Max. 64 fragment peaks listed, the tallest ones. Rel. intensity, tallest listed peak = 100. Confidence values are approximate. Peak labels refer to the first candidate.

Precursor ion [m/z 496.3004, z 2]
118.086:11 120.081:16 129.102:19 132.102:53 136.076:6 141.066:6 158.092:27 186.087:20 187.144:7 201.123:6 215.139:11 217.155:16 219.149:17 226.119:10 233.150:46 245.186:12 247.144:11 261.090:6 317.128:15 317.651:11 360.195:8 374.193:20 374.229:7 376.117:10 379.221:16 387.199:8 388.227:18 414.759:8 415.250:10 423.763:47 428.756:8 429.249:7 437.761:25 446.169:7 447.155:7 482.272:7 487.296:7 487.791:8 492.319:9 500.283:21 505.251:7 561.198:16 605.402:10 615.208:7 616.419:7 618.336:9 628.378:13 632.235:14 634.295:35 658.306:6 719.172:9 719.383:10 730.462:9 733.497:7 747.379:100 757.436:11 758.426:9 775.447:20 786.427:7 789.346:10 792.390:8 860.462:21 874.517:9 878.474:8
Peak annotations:
437.761	b8 2+
500.283	b5
775.447	b7
388.227	b7 2+
379.221	b7-H2O 2+
120.081	F immonium
217.155	y2
628.378	b6
757.436	b7-H2O
118.086	y1
605.402	y5
492.319	y4
874.517	b8
758.426	b7-NH3
428.756	b8-H2O 2+
387.199	b4
487.791	prec-NH3 2+
482.272	b5-H2O
487.296	prec-H2O 2+
429.249	b8-NH3 2+
733.497	y6
Candidates, best first:
  GSNKIKFVV | 99%
Modified residues: none
Chemical formula: C46H78N12O12
Theoretical neutral mass: 990.5862 Da
Precursor mass error: +0.0 ppm
Bond coverage: 6 of 8
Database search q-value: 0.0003
Precursor neutral mass: 990.586 Da
Order taken from the database: G1-N3

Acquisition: Sample origin: Homo sapiens. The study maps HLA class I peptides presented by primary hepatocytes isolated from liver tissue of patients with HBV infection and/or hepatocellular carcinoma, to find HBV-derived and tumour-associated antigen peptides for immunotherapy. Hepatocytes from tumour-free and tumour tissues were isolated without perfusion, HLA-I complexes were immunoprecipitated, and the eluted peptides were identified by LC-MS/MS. Recorded for this sample: extract: HLA-I bound peptides (immunoprecipitation). The peptides were not produced by a protease digestion step. How were the spectra acquired? On Orbitrap Fusion Lumos, using HCD.